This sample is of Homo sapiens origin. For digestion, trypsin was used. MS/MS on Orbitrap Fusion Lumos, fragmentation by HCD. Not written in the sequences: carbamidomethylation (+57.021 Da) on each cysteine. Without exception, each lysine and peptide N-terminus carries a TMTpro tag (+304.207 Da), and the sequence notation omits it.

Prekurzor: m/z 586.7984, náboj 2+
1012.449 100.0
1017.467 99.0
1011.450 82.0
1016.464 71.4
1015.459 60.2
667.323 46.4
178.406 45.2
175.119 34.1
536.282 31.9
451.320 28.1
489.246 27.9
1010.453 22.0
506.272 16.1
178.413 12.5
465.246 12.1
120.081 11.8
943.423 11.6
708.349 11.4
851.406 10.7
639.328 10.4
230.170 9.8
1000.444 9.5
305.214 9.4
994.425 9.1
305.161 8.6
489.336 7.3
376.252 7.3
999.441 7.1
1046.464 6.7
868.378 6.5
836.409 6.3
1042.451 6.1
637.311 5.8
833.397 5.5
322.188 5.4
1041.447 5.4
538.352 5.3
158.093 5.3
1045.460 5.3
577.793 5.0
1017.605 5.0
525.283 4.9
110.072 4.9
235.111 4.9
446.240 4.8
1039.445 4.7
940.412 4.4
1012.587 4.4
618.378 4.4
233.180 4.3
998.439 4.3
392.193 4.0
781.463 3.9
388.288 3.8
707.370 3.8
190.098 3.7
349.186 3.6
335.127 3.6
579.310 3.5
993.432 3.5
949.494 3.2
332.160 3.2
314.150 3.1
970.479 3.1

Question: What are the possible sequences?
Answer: CAMPSFR
Confidence in the match: 95%

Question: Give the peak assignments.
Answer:
y1: 175.119
y2: 322.188
y4: 506.272
y5: 637.311
y6: 708.349
b1: 465.246
b2: 536.282
b3: 667.323
b5: 851.406
y1-NH3: 158.093
y2-NH3: 305.161
y3-NH3: 392.193
y4-NH3: 489.246
b5-H2O: 833.397
a3: 639.328
precursor-H2O++: 577.793
internal PSF-H2O: 314.150
internal PSF: 332.160
imm F: 120.081
cleaved tag: 305.214

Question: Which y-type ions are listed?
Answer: y1, y2, y4, y5 and y6.

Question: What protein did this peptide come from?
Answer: Wings apart-like protein homolog (WAPL, Q7Z5K2), residues 685 to 691.

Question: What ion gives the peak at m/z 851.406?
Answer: The peak at m/z 851.406 belongs to b5, i.e. the first 5 residues (CAMPS), charge 1+.

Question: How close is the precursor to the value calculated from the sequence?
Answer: Error +1.7 ppm vs. calculated m/z 586.7974.